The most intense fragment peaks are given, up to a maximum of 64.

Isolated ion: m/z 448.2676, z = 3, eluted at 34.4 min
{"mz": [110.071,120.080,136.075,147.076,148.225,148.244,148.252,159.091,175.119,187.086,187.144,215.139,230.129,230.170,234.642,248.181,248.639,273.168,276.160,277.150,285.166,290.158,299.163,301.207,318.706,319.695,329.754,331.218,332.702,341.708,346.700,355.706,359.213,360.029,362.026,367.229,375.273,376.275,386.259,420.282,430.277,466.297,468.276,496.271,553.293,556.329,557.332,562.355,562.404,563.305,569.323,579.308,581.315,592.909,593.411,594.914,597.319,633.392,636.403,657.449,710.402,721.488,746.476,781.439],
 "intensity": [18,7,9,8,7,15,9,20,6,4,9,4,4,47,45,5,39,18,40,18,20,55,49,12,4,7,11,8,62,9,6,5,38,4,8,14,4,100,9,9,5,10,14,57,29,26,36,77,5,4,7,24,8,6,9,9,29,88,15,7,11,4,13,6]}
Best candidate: (+229.16)-EHTLAWK(+229.16) - 99%
Modifications: a TMT 6/10/11-plex tag on the N-terminus and a TMT 6/10/11-plex tag on K7
Molecular formula: C57[13C]8H101N13[15N]2O15
Monoisotopic mass: 1341.7811 Da
Mass error: -0.1 ppm
Share of listed intensity explained: 59%
Bond coverage: 6 of 6
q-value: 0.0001
From protein: Trifunctional purine biosynthetic protein adenosine-3 (GART, A0ABI7YY15)
Order not shown by the fragments: none
Assigned peaks: {"376.28": "y(1)+", "633.39": "y(3)+", "562.36": "y(2)+", "496.27": "b(2)+", "290.16": "b(3)-H2O++", "299.16": "b(3)++", "230.17": "tag ion", "248.64": "b(2)++", "359.21": "b(1)+", "597.32": "b(3)+", "579.31": "b(3)-H2O+", "159.09": "Imm-W", "110.07": "Imm-H", "273.17": "y(2)-NH3++", "468.28": "a(2)+", "746.48": "y(4)+", "710.40": "b(4)+", "187.14": "internal-TL-CO", "331.22": "a(1)+", "569.32": "a(3)+", "781.44": "b(5)+", "346.70": "b(4)-H2O++", "355.71": "b(4)++", "215.14": "internal-TL"}

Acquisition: Sample source (organism): Felis catus. Sample conditions: material: kidney medulla. Digestion was done with trypsin. The instrument in this experiment was Orbitrap Fusion Lumos.